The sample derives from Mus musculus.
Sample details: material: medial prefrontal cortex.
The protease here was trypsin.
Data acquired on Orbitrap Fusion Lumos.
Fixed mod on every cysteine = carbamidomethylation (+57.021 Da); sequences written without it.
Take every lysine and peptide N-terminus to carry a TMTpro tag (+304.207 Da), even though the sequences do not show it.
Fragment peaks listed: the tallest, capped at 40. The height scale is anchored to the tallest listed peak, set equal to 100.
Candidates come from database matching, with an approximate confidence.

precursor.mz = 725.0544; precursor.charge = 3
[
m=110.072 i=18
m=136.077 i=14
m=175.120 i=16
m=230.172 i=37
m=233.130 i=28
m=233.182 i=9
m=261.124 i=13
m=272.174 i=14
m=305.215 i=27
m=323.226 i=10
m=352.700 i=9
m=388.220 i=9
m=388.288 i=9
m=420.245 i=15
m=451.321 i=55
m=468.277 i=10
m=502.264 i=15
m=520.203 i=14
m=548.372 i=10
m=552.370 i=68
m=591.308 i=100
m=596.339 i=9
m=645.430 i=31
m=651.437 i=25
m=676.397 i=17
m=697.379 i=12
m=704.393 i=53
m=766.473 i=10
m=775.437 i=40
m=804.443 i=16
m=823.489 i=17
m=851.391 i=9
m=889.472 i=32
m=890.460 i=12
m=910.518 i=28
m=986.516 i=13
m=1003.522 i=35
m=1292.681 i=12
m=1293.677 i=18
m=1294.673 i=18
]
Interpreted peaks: 451.321: y1, 552.370: y2, 651.437: y3, 766.473: y4, 823.489: y5, 910.518: y6, 420.245: b1, 591.308: b3, 704.393: b4, 775.437: b5, 889.472: b6, 1003.522: b7, 676.397: a4, 233.130: internal PY-CO, 261.124: internal PY, 520.203: internal PYSGD, 136.077: imm(Y), 305.215: tag ion
Candidate sequences:
- DGNLANNPYSGDVTK 0.99
Modifications: only the fixed ones
Chemical formula: C81[13C]14H151N21[15N]4O32
Error: +4.9 ppm
Bonds covered: 12 of 14
From protein: Ubiquitin-associated protein 2 (Ubap2, Q91VX2)
Taxon: Mus musculus